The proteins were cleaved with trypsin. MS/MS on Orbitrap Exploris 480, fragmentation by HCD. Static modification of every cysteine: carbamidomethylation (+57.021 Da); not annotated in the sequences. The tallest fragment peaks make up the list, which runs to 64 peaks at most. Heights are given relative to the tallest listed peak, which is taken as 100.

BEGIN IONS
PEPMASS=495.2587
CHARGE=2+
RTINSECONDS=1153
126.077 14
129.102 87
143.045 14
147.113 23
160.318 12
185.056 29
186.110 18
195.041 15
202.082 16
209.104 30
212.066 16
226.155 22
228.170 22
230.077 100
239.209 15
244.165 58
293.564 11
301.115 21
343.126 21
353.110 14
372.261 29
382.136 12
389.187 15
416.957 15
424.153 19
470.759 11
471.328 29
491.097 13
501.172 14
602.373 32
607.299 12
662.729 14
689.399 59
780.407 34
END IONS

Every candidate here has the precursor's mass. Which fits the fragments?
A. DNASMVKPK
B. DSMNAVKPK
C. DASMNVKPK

Option A. Matched b and y ion counts: 8 for A, 4 for B and 4 for C.

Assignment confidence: 0.99
Peaks accounted for: y1-H2O at 129.10; y1 at 147.11; a2 at 202.08; b2-H2O at 212.07; y2-H2O at 226.16; internal-VK at 228.17; b2 at 230.08; y2 at 244.17; b3 at 301.12; y3 at 372.26; internal-ASMV at 389.19; y4 at 471.33; b5-H2O at 501.17; y5 at 602.37; y6 at 689.40